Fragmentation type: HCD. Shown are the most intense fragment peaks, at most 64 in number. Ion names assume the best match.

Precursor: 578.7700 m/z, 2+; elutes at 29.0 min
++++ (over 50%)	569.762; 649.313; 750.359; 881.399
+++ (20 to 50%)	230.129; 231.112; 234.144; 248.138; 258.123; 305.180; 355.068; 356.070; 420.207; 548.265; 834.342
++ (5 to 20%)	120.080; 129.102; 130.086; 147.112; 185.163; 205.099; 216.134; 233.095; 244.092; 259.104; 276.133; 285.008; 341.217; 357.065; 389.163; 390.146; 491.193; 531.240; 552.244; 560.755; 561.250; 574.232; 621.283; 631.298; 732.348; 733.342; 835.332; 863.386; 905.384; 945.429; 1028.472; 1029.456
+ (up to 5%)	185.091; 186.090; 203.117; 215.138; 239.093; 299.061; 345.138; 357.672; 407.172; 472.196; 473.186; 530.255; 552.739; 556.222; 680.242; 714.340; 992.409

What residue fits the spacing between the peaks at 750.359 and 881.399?
A difference of 131.040 is observed; it matches methionine (M), residue mass 131.040.

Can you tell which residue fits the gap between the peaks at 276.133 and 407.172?
Peak-to-peak difference 131.039; matches methionine (M), residue mass 131.040.

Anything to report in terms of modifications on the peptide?
None.

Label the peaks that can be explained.
147.112 -> y1 +K | 234.144 -> y2 +S | 305.180 -> y3 +A | 420.207 -> y4 +D | 548.265 -> y5 +Q | 649.313 -> y6 +T | 750.359 -> y7 +T | 881.399 -> y8 +M | 1028.472 -> y9 +F | 276.133 -> b2 +QF | 407.172 -> b3 +M | 129.102 -> y1-H2O | 130.086 -> y1-NH3 | 216.134 -> y2-H2O | 530.255 -> y5-H2O | 531.240 -> y5-NH3 | 631.298 -> y6-H2O | 732.348 -> y7-H2O | 863.386 -> y8-H2O | 258.123 -> b2-H2O | 259.104 -> b2-NH3 | 389.163 -> b3-H2O | 390.146 -> b3-NH3 | 491.193 -> b4-NH3 | 834.342 -> b7-H2O | 835.332 -> b7-NH3 | 905.384 -> b8-H2O | 992.409 -> b9-H2O | 248.138 -> a2 | 569.762 -> precursor-H2O^2 | 205.099 -> int. MT-CO | 233.095 -> int. MT | 244.092 -> int. QD | 345.138 -> int. TQD | 120.080 -> F immonium

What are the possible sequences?
QFMTTQDASK [fairly confident]

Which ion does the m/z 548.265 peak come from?
That peak, m/z 548.265, is y5: the last 5 residues (QDASK), charge 1+.